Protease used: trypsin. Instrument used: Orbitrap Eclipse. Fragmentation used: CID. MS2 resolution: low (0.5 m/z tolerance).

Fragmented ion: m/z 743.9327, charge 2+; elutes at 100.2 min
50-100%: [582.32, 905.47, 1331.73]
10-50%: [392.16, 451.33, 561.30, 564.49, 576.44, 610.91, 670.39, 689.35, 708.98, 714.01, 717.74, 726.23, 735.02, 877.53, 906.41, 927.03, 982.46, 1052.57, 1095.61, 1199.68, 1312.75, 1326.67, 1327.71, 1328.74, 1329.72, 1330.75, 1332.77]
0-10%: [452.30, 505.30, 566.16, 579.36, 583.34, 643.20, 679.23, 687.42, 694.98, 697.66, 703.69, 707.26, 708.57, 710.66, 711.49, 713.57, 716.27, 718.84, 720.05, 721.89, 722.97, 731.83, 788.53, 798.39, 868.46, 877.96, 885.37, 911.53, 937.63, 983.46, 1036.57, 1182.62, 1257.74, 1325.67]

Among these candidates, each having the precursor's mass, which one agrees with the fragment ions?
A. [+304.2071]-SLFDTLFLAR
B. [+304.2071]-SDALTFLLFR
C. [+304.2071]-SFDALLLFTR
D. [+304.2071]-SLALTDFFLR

D, sequence [+304.2071]-SLALTDFFLR.

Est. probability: 0.99
Fragment assignments:
* 392.16 = b(1)
* 505.30 = b(2)
* 576.44 = b(3)
* 582.32 = y(4)
* 583.34 = y(4) 13C
* 689.35 = b(4)
* 735.02 = precursor-H2O++
* 798.39 = y(6)
* 877.53 = a(6)
* 905.47 = b(6)
* 906.41 = b(6) 13C
* 911.53 = y(7)
* 982.46 = y(8)
* 983.46 = y(8) 13C
* 1052.57 = b(7)
* 1095.61 = y(9)
* 1182.62 = b(8)-NH3
* 1199.68 = b(8)
* 1312.75 = b(9)